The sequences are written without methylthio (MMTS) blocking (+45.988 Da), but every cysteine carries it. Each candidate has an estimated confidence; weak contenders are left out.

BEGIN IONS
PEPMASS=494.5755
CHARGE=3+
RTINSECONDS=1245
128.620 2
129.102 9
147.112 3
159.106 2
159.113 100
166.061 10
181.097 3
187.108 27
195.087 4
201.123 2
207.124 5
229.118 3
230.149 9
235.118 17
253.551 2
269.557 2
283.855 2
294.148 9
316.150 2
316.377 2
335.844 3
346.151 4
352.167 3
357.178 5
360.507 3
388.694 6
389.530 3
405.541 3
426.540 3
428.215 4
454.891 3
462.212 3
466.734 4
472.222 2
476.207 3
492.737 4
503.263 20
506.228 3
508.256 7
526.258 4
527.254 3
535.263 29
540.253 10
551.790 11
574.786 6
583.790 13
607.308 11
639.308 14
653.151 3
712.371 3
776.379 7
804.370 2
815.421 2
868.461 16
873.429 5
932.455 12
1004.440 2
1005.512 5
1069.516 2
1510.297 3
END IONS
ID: SVEPHGVNRPDM(+15.99)K
Confidence: 99%
Mods: oxidation on M12
Molecular formula: C61H100N20O21S
Calculated monoisotopic mass: 1480.7093 Da
Error: -3.1 ppm
Bond coverage: 8 of 12
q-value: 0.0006
Neutral mass: 1480.705 Da
Cleavage: one end was not made by the enzyme
Matched peaks: [(129.10, "y1-H2O+"), (147.11, "y1+"), (159.11, "a2+"), (187.11, "b2+"), (195.09, "int. HG"), (201.12, "int. VE-CO"), (207.12, "int. PH-CO"), (229.12, "int. VE"), (230.15, "y2-CH4SO+"), (235.12, "int. PH"), (294.15, "y2+"), (316.15, "b3+"), (388.69, "y6++"), (389.53, "y10+++"), (466.73, "y8++"), (503.26, "y9-CH4SO++"), (506.23, "y4+"), (526.26, "y9-H2O++"), (535.26, "y9++"), (551.79, "y10-CH4SO++"), (574.79, "y10-H2O++"), (583.79, "y10++"), (639.31, "y11-H2O++"), (712.37, "y6-CH4SO+"), (868.46, "y8-CH4SO+"), (932.46, "y8+"), (1069.52, "y9+")]

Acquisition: Sample origin: Marchantia polymorpha. Enzyme: trypsin. MS instrument: Orbitrap Exploris 480 | fragmentation: HCD.